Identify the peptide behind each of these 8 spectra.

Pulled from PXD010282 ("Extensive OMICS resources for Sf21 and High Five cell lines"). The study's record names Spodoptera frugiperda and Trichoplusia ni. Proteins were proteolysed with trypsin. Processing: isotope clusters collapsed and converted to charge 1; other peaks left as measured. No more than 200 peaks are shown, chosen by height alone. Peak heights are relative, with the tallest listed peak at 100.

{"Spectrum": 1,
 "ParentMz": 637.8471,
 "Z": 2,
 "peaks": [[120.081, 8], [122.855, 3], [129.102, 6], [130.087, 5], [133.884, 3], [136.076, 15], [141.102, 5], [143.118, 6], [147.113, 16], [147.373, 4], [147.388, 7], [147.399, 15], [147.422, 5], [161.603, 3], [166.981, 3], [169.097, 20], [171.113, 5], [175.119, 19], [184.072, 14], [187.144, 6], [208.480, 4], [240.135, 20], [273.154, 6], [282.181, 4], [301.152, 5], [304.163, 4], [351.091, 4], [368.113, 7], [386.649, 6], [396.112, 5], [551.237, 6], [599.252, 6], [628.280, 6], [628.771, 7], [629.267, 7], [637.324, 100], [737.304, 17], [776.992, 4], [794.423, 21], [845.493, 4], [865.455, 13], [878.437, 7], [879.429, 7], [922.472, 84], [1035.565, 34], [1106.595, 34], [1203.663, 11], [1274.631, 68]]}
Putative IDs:
1. APALGASGVFASAR - firm
Monoisotopic mass: 1273.6779 Da
Cleavages seen: 7 of 13
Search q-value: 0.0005
Peak labels: 922.472 -> y(10) | 1035.565 -> y(11) | 1106.595 -> y(12) | 794.423 -> y(8) | 240.135 -> b(3) | 169.097 -> b(2) | 175.119 -> y(1) | 865.455 -> y(9) | 1203.663 -> y(13) | 120.081 -> imm F | 143.118 -> internal LG-CO | 141.102 -> a(2) | 171.113 -> internal LG | 282.181 -> internal PAL

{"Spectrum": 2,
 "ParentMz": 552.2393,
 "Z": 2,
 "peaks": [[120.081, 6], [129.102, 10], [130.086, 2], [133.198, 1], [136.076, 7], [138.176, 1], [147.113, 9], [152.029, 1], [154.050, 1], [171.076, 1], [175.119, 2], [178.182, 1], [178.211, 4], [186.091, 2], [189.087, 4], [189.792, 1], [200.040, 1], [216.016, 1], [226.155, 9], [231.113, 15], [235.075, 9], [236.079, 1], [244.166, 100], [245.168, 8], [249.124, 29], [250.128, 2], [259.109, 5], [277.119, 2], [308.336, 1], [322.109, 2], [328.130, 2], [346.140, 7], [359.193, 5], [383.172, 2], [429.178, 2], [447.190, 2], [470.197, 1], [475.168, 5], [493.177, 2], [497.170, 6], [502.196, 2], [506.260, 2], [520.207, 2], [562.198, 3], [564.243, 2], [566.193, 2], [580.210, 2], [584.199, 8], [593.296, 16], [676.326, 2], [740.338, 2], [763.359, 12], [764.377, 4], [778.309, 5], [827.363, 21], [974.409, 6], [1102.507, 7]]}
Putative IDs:
1. EFSM[Oxidation]SFDPK - firm
Monoisotopic mass: 1102.4641 Da
Cleavages seen: 6 of 8
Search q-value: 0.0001
Peak labels: 244.166 -> y(2) | 249.124 -> a(2) | 827.363 -> y(7) | 593.296 -> y(5) | 763.359 -> y(7)-CH4SO | 129.102 -> y(1)-H2O | 147.113 -> y(1) | 235.075 -> internal SM[Oxidation] | 226.155 -> y(2)-H2O | 245.168 -> y(2) isotope | 346.140 -> b(3)-H2O | 120.081 -> imm F | 497.170 -> internal M[Oxidation]SFD | 259.109 -> b(2)-H2O | 359.193 -> y(3) | 130.086 -> y(1)-NH3 | 447.190 -> b(4)-CH4SO | 277.119 -> b(2) | 322.109 -> internal SM[Oxidation]S | 580.210 -> b(5)-H2O | 250.128 -> a(2) isotope | 506.260 -> y(4) | 493.177 -> b(4)-H2O | 236.079 -> internal SM[Oxidation] isotope

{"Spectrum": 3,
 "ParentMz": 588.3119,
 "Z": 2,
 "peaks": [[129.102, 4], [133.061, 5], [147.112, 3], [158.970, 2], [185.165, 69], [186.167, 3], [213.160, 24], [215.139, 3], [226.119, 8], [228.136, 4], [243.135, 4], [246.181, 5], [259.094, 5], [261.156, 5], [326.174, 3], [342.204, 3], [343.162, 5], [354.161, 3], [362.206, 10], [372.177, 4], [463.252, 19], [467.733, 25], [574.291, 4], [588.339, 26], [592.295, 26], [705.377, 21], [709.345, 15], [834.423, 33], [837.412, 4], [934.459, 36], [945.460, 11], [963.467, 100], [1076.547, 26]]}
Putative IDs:
1. VLEEIETTNK - firm
Monoisotopic mass: 1174.6081 Da
Cleavages seen: 9 of 9
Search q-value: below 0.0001
Peak labels: 963.467 -> y(8) | 185.165 -> a(2) | 834.423 -> y(7) | 592.295 -> y(5) | 1076.547 -> y(9) | 213.160 -> b(2) | 705.377 -> y(6) | 463.252 -> y(4) | 945.460 -> y(8)-H2O | 362.206 -> y(3) | 259.094 -> internal EE | 261.156 -> y(2) | 243.135 -> internal LE | 129.102 -> y(1)-H2O | 574.291 -> y(5)-H2O | 372.177 -> internal LEE | 147.112 -> y(1) | 186.167 -> a(2) isotope | 342.204 -> b(3) | 215.139 -> internal LE-CO

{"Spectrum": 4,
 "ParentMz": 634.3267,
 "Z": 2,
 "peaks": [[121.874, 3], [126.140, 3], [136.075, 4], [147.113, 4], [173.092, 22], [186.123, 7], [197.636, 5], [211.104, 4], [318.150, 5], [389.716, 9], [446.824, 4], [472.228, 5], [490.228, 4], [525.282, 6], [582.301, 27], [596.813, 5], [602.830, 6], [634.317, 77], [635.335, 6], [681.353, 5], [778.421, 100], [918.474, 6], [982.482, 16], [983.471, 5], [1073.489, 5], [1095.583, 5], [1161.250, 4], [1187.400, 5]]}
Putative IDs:
1. TALGM[Oxidation]PVGPGSHK - firm
Monoisotopic mass: 1266.6391 Da
Cleavages seen: 6 of 12
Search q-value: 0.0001
Peak labels: 778.421 -> y(8) | 582.301 -> y(6) | 173.092 -> b(2) | 982.482 -> y(10) | 389.716 -> y(8)++ | 525.282 -> y(5) | 472.228 -> b(5)-H2O | 318.150 -> internal LGM[Oxidation] | 1095.583 -> y(11) | 490.228 -> b(5) | 147.113 -> y(1)

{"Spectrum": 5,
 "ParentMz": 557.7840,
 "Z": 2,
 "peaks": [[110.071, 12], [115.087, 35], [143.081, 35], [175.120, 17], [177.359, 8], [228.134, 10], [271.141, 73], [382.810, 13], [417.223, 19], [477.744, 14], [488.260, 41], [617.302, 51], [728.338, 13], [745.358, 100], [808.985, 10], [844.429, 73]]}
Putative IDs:
1. AAQVQEAGGQR - firm
Monoisotopic mass: 1113.5527 Da
Cleavages seen: 7 of 10
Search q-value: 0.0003
Peak labels: 745.358 -> y(7) | 844.429 -> y(8) | 271.141 -> b(3) | 617.302 -> y(6) | 488.260 -> y(5) | 115.087 -> a(2) | 143.081 -> b(2) | 417.223 -> y(4) | 175.120 -> y(1) | 477.744 -> y(9)-H2O++ | 728.338 -> y(7)-NH3 | 228.134 -> internal QV

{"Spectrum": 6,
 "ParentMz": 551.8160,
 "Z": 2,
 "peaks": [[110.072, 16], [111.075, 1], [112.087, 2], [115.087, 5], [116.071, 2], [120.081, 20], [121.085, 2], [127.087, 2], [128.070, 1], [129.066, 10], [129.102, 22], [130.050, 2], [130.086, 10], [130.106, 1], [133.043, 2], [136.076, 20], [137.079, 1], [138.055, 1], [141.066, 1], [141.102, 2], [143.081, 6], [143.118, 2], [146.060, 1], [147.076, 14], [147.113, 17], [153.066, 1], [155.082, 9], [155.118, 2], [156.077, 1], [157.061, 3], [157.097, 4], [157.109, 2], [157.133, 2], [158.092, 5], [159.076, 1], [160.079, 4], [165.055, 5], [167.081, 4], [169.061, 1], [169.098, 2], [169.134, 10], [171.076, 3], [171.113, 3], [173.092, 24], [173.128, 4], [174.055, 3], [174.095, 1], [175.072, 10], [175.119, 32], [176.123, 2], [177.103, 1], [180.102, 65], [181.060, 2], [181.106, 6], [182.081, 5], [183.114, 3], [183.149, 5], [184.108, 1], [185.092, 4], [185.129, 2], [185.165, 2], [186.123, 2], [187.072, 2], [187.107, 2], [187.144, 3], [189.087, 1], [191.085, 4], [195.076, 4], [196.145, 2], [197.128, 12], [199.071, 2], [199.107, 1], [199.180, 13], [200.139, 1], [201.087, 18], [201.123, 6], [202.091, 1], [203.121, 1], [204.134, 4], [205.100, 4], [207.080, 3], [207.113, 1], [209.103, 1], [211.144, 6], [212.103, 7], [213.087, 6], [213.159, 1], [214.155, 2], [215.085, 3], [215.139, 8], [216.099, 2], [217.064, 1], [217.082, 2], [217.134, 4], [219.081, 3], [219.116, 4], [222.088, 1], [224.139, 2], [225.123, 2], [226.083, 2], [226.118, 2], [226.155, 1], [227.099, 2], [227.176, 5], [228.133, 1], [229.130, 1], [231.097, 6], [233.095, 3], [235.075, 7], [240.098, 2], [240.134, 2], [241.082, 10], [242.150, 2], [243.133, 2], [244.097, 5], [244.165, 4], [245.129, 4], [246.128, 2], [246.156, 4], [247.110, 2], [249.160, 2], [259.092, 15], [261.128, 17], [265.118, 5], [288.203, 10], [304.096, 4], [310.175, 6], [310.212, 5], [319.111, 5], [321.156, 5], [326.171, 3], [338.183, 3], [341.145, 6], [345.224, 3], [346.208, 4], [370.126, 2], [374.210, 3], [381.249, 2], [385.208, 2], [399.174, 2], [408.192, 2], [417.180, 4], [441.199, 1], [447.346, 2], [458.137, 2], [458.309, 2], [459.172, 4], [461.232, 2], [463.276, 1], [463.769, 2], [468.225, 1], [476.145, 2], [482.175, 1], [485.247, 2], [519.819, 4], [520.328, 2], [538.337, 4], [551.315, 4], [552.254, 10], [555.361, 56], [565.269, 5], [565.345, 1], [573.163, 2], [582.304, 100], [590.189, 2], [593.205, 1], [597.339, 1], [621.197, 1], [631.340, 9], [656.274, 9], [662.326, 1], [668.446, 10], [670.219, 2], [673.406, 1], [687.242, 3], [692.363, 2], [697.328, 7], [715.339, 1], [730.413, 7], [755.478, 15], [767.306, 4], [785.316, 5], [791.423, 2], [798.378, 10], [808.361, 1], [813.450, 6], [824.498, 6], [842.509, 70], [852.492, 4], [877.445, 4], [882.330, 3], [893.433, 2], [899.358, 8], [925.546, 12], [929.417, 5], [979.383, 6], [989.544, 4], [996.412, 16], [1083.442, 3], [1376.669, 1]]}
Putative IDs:
1. IM[Oxidation]SSLPLVAR - firm
Monoisotopic mass: 1101.6216 Da
Cleavages seen: 9 of 9
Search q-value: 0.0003
Peak labels: 842.509 -> y(8) | 555.361 -> y(5) | 175.119 -> y(1) | 261.128 -> b(2) | 755.478 -> y(7) | 197.128 -> b(2)-CH4SO | 925.546 -> y(9)-CH4SO | 668.446 -> y(6) | 824.498 -> y(8)-H2O | 158.092 -> y(1)-NH3 | 310.212 -> internal PLV | 246.156 -> y(2) | 519.819 -> prec-CH4SO++ | 989.544 -> y(9) | 417.180 -> b(4)-H2O | 538.337 -> y(5)-NH3 | 345.224 -> y(3) | 112.087 -> imm R-NH3 | 381.249 -> internal PLVA | 157.109 -> y(1)-H2O | 458.309 -> y(4) | 176.123 -> y(1) isotope | 385.208 -> internal SSLP | 229.130 -> y(2)-NH3

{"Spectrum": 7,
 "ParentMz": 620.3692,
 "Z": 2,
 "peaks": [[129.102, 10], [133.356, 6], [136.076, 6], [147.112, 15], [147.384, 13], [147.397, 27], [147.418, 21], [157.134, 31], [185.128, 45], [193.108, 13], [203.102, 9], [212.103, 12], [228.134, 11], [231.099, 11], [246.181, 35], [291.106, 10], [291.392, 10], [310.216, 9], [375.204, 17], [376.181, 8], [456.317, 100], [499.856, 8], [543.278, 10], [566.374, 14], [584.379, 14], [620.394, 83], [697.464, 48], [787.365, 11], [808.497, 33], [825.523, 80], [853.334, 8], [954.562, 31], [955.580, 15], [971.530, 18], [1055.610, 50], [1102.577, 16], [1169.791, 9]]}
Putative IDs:
1. LATEQIQPLVK - firm
Monoisotopic mass: 1238.7234 Da
Cleavages seen: 8 of 10
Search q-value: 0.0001
Peak labels: 456.317 -> y(4) | 825.523 -> y(7) | 1055.610 -> y(9) | 697.464 -> y(6) | 185.128 -> b(2) | 246.181 -> y(2) | 808.497 -> y(7)-NH3 | 954.562 -> y(8) | 157.134 -> a(2) | 147.112 -> y(1) | 584.379 -> y(5) | 231.099 -> internal TE | 129.102 -> y(1)-H2O | 543.278 -> b(5) | 203.102 -> internal TE-CO

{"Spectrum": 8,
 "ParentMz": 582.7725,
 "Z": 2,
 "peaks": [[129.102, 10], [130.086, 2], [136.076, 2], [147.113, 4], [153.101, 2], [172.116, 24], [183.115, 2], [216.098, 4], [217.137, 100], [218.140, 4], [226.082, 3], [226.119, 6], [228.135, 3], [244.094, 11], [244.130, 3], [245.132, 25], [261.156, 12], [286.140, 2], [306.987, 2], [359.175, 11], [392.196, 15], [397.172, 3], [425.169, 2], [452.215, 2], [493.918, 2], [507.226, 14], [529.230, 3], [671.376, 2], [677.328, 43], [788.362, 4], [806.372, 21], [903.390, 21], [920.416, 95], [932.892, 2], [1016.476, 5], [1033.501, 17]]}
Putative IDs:
1. MLNEGLDMNK - firm
Monoisotopic mass: 1163.5315 Da
Cleavages seen: 8 of 9
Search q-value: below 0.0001
Peak labels: 217.137 -> a(2) | 920.416 -> y(8) | 677.328 -> y(6) | 245.132 -> b(2) | 903.390 -> y(8)-NH3 | 806.372 -> y(7) | 1033.501 -> y(9) | 392.196 -> y(3) | 507.226 -> y(4) | 261.156 -> y(2) | 359.175 -> b(3) | 244.094 -> internal NE | 129.102 -> y(1)-H2O | 1016.476 -> y(9)-NH3 | 218.140 -> a(2) isotope | 147.113 -> y(1) | 788.362 -> y(7)-H2O | 216.098 -> internal NE-CO | 226.082 -> internal NE-H2O | 228.135 -> internal LN | 244.130 -> y(2)-NH3 | 286.140 -> internal GLD | 130.086 -> y(1)-NH3